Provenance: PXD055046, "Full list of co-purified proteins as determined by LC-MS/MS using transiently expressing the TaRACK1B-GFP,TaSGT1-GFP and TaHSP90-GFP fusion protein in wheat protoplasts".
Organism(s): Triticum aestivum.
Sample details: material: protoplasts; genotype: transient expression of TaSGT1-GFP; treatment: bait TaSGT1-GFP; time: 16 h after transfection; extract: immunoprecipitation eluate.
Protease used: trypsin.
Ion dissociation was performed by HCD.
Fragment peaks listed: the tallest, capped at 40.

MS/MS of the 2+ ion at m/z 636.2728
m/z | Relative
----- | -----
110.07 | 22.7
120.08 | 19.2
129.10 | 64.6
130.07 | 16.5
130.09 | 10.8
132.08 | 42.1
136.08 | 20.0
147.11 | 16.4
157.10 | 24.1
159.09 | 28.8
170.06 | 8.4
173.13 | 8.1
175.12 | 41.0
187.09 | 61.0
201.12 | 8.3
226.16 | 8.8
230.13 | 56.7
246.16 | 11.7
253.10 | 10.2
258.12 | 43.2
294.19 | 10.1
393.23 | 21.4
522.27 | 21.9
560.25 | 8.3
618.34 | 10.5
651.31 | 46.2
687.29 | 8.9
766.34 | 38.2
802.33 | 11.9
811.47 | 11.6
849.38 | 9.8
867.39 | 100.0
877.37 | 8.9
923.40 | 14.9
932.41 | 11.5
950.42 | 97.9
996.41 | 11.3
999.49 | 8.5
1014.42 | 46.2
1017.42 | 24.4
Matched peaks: 175.12 [y1 +R], 246.16 [y2 +A], 393.23 [y3 +F], 522.27 [y4 +E], 651.31 [y5 +E], 766.34 [y6 +D], 867.39 [y7 +T], 1014.42 [y8 +M[Oxidation]], 258.12 [b2 +AW], 849.38 [y7-H2O], 950.42 [y8-CH4SO], 996.41 [y8-H2O], 230.13 [a2], 120.08 [immonium F], 159.09 [immonium W]
Proposed peptide: AWM[Oxidation]TDEEFAR
How sure: confident
Modifications: oxidation on M3 | Elemental formula: C55H78N14O19S | Calculated mass: 1270.5288 Da | Precursor mass error: +1.7 ppm | Matched intensity: 57% | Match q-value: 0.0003